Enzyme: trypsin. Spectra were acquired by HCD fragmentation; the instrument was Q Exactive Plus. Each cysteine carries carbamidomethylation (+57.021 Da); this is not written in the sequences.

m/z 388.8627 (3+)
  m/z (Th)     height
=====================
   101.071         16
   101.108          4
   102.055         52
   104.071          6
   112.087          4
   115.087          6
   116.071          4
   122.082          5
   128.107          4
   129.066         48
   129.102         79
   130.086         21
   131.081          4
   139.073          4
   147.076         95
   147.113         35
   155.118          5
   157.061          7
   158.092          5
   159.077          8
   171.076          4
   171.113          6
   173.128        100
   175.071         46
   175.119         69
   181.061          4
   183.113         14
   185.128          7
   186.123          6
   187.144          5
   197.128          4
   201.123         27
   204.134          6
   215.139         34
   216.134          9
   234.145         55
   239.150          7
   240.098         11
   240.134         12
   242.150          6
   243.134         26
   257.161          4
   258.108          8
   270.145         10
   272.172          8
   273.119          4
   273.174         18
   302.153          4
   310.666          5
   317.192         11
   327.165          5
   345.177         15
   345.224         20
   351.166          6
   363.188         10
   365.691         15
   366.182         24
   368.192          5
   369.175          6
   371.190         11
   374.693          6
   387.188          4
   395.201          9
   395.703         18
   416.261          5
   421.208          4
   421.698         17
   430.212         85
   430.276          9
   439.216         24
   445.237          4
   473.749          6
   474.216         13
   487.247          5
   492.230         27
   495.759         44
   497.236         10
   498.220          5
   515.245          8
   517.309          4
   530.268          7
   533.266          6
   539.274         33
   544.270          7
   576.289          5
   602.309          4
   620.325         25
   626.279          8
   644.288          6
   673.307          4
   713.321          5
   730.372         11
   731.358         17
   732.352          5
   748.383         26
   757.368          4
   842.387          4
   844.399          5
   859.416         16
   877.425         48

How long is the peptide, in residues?
10 residues long.

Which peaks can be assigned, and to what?
101.071 [Imm-Q]; 101.108 [Imm-K]; 102.055 [Imm-E]; 129.102 [y1-H2O]; 130.086 [y1-NH3]; 147.076 [a2]; 147.113 [y1]; 157.061 [b2-H2O]; 173.128 [int. SI-CO]; 175.071 [b2]; 183.113 [int. SI-H2O]; 201.123 [int. SI]; 215.139 [int. IE-CO]; 216.134 [y2-H2O]; 234.145 [y2]; 240.098 [int. EQ-H2O]; 243.134 [int. IE]; 257.161 [int. QK]; 258.108 [int. EQ]; 270.145 [b3-H2O]; 302.153 [y5-NH3++]; 310.666 [y5++]; 345.177 [y3-H2O]; 363.188 [y3]; 365.691 [y6-H2O++]; 366.182 [y6-NH3++]; 369.175 [int. KEE-H2O]; 371.190 [int. IEQ]; 374.693 [y6++]; 387.188 [int. KEE]; 430.212 [y7-H2O++]; 439.216 [y7++]; 474.216 [y4-H2O]; 487.247 [y8-NH3++]; 492.230 [y4]; 495.759 [y8++]; 515.245 [int. EQKE]; 530.268 [y9-H2O++]; 539.274 [y9++]; 602.309 [y5-H2O]; 620.325 [y5]; 730.372 [y6-H2O]; 731.358 [y6-NH3]; 748.383 [y6]; 859.416 [y7-H2O]; 877.425 [y7]

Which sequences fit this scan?
#1 SSIEQKEESK (high, 99%)